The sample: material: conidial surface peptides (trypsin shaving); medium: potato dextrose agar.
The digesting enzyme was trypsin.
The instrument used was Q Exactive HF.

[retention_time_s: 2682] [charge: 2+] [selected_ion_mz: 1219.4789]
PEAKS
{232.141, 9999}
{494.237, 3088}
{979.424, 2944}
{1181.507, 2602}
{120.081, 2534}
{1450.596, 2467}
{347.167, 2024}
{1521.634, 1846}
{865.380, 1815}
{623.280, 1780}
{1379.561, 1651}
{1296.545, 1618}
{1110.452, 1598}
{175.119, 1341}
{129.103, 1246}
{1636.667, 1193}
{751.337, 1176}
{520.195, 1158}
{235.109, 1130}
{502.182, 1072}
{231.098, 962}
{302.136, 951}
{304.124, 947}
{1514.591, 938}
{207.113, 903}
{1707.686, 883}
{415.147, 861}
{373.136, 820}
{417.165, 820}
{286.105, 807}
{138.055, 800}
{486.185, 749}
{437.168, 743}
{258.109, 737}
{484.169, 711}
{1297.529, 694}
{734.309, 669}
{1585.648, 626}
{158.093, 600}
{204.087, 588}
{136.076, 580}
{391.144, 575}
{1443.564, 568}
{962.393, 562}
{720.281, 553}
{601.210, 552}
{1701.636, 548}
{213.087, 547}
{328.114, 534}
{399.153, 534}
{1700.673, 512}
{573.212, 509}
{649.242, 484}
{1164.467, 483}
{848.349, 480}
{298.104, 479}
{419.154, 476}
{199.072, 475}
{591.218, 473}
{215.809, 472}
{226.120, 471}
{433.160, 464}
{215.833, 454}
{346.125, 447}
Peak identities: y1 +R at 175.119; y2 +G at 232.141; y3 +D at 347.167; y4 +F at 494.237; y5 +E at 623.280; y6 +Q at 751.337; y7 +N at 865.380; y8 +N at 979.424; y9 +M at 1110.452; y10 +A at 1181.507; y11 +D at 1296.545; y12 +M[+15.9949] at 1443.564; y13 +A at 1514.591; y14 +A at 1585.648; y15 +D at 1700.673; b2 +FS at 235.109; b4 +SD at 437.168; y1-NH3 at 158.093; y6-NH3 at 734.309; y7-NH3 at 848.349; y8-NH3 at 962.393; y10-NH3 at 1164.467; y12-CH4SO at 1379.561; y13-CH4SO at 1450.596; y14-CH4SO at 1521.634; y15-CH4SO at 1636.667; b4-H2O at 419.154; b6-H2O at 649.242; b7-H2O at 720.281; a2 at 207.113; TE-H2O internal at 213.087; TE internal at 231.098; QE internal at 258.109; TEA internal at 302.136; DTE-H2O internal at 328.114; DTE internal at 346.125; SSDT internal at 391.144; DTEA internal at 417.165; SDTE internal at 433.160; imm F at 120.081
Proposed peptide: FSSDTEADAAM[+15.9949]DAMNNQEFDGR
ID confidence: 99%
Next best: none close
Modified residues: oxidation on M11
Chemical formula: C97H144N28O42S2
Share of listed intensity explained: 77%
Precursor neutral mass: 2436.943 Da